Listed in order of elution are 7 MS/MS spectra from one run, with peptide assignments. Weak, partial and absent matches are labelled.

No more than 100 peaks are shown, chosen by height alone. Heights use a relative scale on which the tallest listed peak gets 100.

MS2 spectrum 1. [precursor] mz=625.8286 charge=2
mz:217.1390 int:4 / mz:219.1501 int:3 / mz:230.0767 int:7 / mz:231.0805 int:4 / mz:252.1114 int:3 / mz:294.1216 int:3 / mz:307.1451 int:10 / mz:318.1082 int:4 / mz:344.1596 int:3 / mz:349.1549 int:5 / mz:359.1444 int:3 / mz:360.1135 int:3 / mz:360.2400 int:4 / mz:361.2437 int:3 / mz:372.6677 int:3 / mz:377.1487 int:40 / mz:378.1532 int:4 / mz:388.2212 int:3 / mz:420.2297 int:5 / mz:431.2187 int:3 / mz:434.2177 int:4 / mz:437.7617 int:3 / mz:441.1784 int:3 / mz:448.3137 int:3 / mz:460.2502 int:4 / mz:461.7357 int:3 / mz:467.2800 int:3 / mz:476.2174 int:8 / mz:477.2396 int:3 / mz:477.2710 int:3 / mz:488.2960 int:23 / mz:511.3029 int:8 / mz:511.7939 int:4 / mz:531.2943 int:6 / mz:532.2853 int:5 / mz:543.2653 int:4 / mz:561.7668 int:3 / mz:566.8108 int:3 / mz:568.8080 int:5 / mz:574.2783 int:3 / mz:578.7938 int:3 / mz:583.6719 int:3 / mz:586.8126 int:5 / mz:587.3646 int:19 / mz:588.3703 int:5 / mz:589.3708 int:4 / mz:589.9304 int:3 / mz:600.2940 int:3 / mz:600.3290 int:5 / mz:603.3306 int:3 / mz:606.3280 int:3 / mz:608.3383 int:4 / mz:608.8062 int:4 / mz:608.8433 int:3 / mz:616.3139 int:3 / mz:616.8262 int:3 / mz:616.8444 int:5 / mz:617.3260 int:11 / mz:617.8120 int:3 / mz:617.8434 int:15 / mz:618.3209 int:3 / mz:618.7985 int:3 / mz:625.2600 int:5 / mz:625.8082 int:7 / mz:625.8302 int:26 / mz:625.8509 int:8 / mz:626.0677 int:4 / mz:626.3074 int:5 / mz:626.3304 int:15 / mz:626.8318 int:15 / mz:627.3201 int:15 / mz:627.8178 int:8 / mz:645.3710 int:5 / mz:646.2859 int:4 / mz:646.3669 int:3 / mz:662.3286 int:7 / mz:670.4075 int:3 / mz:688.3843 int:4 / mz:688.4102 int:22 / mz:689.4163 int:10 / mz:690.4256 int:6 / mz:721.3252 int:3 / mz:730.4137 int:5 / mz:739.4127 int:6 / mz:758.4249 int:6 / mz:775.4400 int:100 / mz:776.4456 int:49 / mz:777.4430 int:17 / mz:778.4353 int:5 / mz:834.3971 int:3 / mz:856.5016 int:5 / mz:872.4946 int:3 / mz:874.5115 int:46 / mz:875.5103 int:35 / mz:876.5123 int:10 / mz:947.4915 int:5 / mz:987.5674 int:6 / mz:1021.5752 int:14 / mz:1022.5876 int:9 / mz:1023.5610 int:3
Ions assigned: y2 +K(cam)R (360.24) | y3 +Q (488.30) | y4 +V (587.36) | y5 +T (688.41) | y6 +S (775.44) | y6^2+ (388.22) | y7 +V (874.51) | y7^2+ (437.76) | y8 +F (1021.58) | y8^2+ (511.30) | y9^2+ +D (568.81) | b2 +ND (230.08) | b3 +F (377.15) | b4 +V (476.22) | y5-H2O (670.41) | y6-NH3 (758.42) | y7-H2O (856.50) | b3-NH3 (360.11) | b6-H2O (646.29) | a3 (349.15) | prec-H2O^2+ (616.83) | prec-NH3^2+ (617.33) | prec^2+ (625.83) | b3 iso1 (378.15) | y4 iso1 (588.37) | y4 iso2 (589.37) | y5 iso1 (689.42) | y5 iso2 (690.43) | y6 iso1 (776.45) | y6 iso2 (777.44) | y7 iso1 (875.51) | y7 iso2 (876.51) | y8 iso1 (1022.59)
Putative IDs:
* NDFVSTVQK(cam)R | 0.75

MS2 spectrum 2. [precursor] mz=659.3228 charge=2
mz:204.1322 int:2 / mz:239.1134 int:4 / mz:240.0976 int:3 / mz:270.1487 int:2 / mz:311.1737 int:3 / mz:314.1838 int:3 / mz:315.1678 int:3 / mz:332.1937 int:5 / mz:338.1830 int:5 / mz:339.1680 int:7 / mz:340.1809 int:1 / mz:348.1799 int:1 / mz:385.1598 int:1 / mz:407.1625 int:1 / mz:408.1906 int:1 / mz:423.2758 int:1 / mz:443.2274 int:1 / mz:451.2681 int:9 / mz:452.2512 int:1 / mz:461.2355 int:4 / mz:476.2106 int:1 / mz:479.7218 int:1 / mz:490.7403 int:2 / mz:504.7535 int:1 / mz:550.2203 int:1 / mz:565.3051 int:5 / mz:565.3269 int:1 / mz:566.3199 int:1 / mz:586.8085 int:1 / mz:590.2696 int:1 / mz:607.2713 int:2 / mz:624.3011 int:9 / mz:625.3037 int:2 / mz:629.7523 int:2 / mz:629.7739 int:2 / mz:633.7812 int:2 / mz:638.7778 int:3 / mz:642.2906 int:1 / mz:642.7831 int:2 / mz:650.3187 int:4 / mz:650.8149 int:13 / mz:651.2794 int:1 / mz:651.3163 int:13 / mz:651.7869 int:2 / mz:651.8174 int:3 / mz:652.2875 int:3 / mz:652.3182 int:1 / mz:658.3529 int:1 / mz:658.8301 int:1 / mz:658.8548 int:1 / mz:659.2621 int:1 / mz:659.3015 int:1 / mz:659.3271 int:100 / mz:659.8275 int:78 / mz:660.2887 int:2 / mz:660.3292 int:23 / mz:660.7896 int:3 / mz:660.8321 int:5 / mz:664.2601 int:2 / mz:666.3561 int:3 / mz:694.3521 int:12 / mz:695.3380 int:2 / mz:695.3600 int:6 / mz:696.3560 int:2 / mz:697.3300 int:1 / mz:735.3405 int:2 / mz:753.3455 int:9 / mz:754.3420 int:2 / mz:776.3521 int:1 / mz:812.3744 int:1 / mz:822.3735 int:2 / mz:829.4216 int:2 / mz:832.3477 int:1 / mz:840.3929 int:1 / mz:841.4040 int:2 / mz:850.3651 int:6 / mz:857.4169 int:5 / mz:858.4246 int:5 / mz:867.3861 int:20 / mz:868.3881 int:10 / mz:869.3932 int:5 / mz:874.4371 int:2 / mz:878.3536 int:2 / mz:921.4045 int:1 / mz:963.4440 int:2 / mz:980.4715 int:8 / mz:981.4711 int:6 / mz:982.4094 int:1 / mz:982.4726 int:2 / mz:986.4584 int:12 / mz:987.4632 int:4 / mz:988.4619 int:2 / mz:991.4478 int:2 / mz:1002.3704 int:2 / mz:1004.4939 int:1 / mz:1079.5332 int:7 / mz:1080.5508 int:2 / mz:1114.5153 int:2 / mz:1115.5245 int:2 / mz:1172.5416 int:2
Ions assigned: -
Putative IDs: no confident match

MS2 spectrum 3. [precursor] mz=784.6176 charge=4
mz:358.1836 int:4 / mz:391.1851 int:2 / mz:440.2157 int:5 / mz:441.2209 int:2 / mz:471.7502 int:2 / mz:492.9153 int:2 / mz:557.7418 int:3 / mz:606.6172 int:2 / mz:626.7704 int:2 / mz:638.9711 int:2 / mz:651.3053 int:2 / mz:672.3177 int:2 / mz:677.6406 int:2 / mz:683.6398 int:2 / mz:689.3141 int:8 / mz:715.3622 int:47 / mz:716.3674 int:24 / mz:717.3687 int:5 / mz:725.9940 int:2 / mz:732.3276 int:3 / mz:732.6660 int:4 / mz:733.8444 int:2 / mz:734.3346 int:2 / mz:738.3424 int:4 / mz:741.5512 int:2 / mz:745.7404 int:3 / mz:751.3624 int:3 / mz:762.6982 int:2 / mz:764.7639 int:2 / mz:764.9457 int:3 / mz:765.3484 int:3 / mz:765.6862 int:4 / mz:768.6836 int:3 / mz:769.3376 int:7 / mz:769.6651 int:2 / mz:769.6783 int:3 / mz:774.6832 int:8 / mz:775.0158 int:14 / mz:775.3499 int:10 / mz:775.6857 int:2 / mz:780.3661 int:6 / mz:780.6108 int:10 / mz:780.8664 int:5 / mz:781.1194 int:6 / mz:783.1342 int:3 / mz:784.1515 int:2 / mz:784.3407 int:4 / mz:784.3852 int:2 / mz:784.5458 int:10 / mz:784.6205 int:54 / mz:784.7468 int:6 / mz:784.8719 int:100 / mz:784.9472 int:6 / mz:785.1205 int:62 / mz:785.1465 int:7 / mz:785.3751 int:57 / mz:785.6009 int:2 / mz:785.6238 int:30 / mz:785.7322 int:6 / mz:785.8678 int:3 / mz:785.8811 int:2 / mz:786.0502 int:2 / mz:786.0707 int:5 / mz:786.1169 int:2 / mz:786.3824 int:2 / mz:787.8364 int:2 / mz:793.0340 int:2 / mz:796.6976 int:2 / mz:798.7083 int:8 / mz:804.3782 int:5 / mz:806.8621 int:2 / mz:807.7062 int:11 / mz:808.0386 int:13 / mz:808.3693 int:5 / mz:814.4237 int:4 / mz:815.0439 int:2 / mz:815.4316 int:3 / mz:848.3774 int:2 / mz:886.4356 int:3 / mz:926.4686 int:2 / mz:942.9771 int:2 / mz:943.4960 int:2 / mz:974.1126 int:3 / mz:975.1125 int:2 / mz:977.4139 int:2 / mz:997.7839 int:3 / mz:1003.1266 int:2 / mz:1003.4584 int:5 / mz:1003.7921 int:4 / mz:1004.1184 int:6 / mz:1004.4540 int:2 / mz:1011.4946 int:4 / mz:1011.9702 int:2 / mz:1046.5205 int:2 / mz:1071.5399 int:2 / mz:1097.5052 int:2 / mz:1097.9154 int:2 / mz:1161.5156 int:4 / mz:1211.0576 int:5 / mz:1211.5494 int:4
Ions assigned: -
Putative IDs: unidentified

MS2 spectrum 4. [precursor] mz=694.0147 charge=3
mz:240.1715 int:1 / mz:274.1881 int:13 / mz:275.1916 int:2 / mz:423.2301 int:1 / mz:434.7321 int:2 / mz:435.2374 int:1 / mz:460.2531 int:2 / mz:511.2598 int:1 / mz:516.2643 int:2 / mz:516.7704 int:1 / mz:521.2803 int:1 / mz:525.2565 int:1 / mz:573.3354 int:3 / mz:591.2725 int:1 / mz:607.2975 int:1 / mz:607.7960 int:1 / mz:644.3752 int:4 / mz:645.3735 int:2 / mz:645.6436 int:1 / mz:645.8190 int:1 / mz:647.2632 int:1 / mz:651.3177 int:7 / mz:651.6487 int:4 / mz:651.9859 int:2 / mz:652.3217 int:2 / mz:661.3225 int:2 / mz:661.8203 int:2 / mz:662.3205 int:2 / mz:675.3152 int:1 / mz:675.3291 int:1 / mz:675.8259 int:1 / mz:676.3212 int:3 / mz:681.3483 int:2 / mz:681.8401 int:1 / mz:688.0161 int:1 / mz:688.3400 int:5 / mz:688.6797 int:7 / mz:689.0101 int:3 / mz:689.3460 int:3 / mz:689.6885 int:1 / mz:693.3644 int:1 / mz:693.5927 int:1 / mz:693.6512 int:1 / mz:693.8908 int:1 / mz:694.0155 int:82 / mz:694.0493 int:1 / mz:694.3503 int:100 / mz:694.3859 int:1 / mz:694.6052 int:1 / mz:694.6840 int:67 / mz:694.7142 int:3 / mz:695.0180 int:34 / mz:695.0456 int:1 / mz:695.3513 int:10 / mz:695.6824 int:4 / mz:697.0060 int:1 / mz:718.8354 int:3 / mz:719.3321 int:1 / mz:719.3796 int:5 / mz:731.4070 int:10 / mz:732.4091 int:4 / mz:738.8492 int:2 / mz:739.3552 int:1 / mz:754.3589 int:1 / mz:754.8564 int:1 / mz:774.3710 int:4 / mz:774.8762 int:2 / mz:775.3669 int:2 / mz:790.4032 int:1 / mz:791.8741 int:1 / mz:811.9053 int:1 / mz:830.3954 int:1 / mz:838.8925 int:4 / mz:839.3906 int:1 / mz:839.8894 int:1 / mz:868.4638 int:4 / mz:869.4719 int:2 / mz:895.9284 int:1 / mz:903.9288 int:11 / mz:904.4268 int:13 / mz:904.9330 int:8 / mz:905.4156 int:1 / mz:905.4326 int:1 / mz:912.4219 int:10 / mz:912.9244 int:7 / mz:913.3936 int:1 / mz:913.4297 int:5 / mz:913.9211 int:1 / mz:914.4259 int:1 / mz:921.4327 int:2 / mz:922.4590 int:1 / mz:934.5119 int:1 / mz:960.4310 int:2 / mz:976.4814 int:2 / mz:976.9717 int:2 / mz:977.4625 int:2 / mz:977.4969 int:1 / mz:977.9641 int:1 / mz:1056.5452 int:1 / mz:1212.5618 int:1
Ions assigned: y2 +VR (274.19) | y7 (731.41) | y8 +H (868.46) | y8^2+ (434.73) | y9^2+ +Y (516.26) | y11^2+ +MQ (645.82) | y12^2+ +A (681.35) | y13^2+ +D (738.85) | y14^2+ +A (774.37) | y15^2+ +E (838.89) | y16^2+ +F (912.42) | y17^2+ +K (976.48) | y17^3+ (651.32) | b6 (719.38) | b7 +A (790.40) | b8 +M (921.43) | b9^2+ +Q (525.26) | b10 +Y (1212.56) | b11^2+ +H (675.32) | b16^2+ (903.93) | b2-NH3 (240.17) | prec-H2O^3+ (688.02) | prec-NH3^3+ (688.34) | prec^3+ (694.02) | y2 iso1 (275.19) | y8^2+ iso1 (435.24) | y9^2+ iso1 (516.77) | y17^3+ iso1 (651.65) | y17^3+ iso2 (651.99) | y17^3+ iso3 (652.32) | prec-NH3^3+ iso1 (688.68) | prec-NH3^3+ iso2 (689.01) | prec-NH3^3+ iso3 (689.35) | prec^3+ iso1 (694.35) | prec^3+ iso2 (694.68) | prec^3+ iso3 (695.02) | y7 iso1 (732.41) | y13^2+ iso1 (739.36) | y14^2+ iso1 (774.88) | y15^2+ iso1 (839.39) | y15^2+ iso2 (839.89) | y8 iso1 (869.47) | b16^2+ iso1 (904.43) | b16^2+ iso2 (904.93) | b16^2+ iso3 (905.43) | y16^2+ iso1 (912.92) | y16^2+ iso2 (913.43)
Putative IDs:
* KKFEADAMQYHGE(me)ISGVR | 0.80

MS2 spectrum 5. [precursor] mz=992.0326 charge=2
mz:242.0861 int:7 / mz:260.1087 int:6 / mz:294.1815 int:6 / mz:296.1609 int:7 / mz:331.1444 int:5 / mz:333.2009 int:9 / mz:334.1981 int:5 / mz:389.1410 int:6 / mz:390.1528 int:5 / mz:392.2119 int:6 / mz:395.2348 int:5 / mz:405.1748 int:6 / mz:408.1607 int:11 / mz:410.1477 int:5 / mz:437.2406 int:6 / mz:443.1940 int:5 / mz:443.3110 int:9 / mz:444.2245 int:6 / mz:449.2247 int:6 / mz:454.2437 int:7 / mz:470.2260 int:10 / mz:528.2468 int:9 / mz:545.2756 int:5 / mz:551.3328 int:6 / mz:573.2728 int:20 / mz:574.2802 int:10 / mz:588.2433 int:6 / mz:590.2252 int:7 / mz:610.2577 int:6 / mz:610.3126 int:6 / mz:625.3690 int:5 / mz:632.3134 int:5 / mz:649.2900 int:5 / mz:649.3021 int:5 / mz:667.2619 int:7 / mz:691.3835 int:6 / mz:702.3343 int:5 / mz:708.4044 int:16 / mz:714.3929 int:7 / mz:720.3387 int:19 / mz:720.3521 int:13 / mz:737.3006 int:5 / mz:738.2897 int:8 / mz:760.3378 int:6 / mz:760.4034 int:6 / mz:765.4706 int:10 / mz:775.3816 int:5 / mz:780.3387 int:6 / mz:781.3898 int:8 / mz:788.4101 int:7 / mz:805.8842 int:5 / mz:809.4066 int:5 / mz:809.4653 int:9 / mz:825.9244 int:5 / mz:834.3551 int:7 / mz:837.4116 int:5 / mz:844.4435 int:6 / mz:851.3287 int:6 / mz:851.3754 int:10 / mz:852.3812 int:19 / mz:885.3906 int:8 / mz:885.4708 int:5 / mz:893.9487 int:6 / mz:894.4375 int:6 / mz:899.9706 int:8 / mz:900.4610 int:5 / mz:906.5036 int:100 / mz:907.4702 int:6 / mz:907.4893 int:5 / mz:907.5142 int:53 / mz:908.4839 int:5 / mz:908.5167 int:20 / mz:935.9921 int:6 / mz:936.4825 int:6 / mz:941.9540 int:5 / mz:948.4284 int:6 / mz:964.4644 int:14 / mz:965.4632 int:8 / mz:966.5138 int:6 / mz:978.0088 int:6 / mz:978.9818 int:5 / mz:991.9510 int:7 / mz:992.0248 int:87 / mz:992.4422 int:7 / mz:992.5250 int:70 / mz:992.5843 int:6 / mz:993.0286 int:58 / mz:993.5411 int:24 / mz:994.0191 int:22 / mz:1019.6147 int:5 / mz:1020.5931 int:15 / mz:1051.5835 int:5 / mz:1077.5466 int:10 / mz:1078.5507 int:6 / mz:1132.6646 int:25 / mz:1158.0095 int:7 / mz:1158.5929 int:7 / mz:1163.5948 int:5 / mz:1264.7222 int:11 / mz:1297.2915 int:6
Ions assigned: y2 +FK (294.18) | y3 +T (395.23) | y6 +GAK(cam) (708.40) | y7 +T (809.47) | y8 +P (906.50) | y10 +LL (1132.66) | y15^2+ (899.97) | b4 (444.22) | b5 +E (573.27) | b6 +F (720.34) | b7 +M (851.38) | b8 +L (964.46) | b9 +L (1077.55) | y6-NH3 (691.38) | y14-NH3^2+ (825.92) | b6-H2O (702.33) | b7-NH3 (834.36) | a5 (545.28) | prec^2+ (992.02) | int(AMQ) (331.14) | int(QEF) (405.17) | int(EFM) (408.16) | b5 iso1 (574.28) | y8 iso1 (907.51) | y8 iso2 (908.52) | b8 iso1 (965.46) | prec^2+ iso1 (992.53) | prec^2+ iso2 (993.03) | b9 iso1 (1078.55)
Putative IDs:
* LAMQEFMLLPTGAK(cam)TFK | 0.70

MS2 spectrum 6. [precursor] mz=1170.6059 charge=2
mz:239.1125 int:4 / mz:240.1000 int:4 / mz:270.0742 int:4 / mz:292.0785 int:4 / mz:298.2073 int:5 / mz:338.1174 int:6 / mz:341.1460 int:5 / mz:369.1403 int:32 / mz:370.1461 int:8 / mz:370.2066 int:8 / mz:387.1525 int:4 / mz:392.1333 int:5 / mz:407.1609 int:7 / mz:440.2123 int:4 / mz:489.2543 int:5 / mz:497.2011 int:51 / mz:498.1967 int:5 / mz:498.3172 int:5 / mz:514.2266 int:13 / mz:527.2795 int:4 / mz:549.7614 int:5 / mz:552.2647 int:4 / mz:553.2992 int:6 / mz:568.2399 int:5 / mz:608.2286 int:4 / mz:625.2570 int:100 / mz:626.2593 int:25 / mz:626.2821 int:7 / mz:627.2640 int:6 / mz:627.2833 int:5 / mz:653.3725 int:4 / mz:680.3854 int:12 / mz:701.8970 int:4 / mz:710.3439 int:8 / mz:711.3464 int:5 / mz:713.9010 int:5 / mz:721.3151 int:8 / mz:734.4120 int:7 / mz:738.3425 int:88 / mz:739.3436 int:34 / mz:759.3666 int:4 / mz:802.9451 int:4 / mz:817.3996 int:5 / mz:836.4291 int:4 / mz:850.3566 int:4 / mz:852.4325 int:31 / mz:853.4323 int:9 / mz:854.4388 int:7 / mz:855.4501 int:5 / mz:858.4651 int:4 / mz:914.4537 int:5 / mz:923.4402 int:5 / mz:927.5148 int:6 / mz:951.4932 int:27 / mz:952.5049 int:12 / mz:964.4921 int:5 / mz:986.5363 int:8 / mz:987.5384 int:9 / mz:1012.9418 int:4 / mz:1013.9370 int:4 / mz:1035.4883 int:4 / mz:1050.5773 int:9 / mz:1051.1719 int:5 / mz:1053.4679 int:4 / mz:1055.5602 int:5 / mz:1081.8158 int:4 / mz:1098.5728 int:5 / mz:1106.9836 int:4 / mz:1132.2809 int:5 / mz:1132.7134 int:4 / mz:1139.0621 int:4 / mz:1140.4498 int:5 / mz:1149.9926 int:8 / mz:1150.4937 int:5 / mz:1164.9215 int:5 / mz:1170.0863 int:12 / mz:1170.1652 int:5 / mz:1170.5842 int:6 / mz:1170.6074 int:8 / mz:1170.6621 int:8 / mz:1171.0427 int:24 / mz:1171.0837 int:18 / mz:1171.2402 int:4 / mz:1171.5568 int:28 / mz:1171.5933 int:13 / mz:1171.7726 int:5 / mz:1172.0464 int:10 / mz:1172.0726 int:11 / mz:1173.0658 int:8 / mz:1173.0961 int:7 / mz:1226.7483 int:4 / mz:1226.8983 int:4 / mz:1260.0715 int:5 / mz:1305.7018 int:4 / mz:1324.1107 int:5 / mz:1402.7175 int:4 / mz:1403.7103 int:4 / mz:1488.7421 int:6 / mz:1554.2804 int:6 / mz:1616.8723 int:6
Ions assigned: y5 (680.39) | y7 +GD (852.43) | y8 +V (951.49) | y9 +V (1050.58) | y15^2+ (858.47) | y17^2+ +QQ (986.54) | b3 +DN(-nh3)G (270.07) | b4 +V (369.14) | b5 +Q (497.20) | b6 +Q (625.26) | b7 +I (738.34) | b14 (1488.74) | y19-H2O^2+ (1055.56) | b6-NH3 (608.23) | b7-NH3 (721.32) | b8-H2O (817.40) | a4 (341.15) | a7 (710.34) | prec^2+ (1170.61) | int(QQI) (370.21) | int(PVNE) (440.21) | int(PVNEL) (553.30) | b4 iso1 (370.15) | b6 iso1 (626.26) | b6 iso2 (627.26) | a7 iso1 (711.35) | b7 iso1 (739.34) | y7 iso1 (853.43) | y7 iso2 (854.44) | y8 iso1 (952.50)
Putative IDs:
* DN(-nh3)GVQQIPVNELVVGDLC(cam)FIK | 0.40

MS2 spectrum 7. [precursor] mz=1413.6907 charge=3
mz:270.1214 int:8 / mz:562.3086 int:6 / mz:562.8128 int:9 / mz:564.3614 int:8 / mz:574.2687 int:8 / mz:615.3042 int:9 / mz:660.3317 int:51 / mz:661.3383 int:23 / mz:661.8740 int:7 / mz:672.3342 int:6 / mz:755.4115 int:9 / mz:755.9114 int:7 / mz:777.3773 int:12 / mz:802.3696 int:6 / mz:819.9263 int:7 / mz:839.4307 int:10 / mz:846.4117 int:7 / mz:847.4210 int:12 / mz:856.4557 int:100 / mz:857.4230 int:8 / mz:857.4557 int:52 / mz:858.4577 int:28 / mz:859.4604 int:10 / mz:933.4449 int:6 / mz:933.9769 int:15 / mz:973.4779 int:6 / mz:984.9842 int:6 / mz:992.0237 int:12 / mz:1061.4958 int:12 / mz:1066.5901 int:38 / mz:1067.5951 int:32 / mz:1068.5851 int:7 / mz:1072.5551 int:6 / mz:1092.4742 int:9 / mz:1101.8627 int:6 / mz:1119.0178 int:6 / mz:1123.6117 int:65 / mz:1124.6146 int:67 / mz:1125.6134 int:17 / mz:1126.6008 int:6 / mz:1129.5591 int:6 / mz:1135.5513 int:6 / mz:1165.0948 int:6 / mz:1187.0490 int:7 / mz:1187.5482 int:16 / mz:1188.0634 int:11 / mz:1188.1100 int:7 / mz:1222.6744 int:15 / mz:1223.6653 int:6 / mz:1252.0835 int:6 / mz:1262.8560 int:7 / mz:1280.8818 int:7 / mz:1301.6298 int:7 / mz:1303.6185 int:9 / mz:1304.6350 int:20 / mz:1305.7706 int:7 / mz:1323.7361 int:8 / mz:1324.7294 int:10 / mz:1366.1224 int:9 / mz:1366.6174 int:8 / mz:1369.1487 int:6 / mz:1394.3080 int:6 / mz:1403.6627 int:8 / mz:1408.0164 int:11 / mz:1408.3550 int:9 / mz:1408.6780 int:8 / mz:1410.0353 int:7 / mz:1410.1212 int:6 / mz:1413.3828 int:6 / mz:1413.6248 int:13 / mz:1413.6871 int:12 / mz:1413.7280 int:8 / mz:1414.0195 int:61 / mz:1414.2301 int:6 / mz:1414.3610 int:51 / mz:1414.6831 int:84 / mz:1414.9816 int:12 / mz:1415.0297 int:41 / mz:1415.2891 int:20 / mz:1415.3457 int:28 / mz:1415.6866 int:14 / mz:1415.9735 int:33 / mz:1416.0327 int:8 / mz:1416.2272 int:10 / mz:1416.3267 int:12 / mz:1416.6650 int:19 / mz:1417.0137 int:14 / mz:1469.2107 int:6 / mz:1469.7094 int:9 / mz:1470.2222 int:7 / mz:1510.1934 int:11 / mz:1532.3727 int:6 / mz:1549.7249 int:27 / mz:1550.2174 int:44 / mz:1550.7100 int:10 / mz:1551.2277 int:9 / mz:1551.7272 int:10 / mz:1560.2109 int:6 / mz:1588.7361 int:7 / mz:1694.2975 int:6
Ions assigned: y6 (660.33) | y8 +PV (856.46) | y10 +PI (1066.59) | y11 +G (1123.61) | y11^2+ (562.31) | y12 +V (1222.67) | y13 +T (1323.74) | y14^2+ +W (755.41) | y15^2+ +E (819.93) | y17^2+ +EV (933.98) | b7 (846.41) | b8 +S (933.44) | b9 +Q (1061.50) | b11 +EI (1303.62) | y8-NH3 (839.43) | y11^2+ iso1 (562.81) | y6 iso1 (661.34) | y14^2+ iso1 (755.91) | b7 iso1 (847.42) | y8 iso1 (857.46) | y8 iso2 (858.46) | y8 iso3 (859.46) | y10 iso1 (1067.60) | y11 iso1 (1124.61) | y11 iso2 (1125.61) | y13 iso1 (1324.73)
Putative IDs:
* IVFNDWASQEIILYDEAEYAEVEWTVGPIPVNDNIGK isolated at M+2 | 0.50
* IVFNDWASQ(deam)EIILYDEAEYAEVEWTVGPIPVNDNIGK isolated at M+1 | 0.40

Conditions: The biological material was derived from Adineta vaga. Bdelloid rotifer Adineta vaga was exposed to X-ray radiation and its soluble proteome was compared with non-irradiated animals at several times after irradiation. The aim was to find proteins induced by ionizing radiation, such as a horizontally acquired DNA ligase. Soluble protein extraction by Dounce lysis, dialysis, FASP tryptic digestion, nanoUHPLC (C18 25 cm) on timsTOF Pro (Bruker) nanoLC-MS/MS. The enzyme used for digestion was trypsin. The mass spectrometer used for acquisition was timsTOF Pro.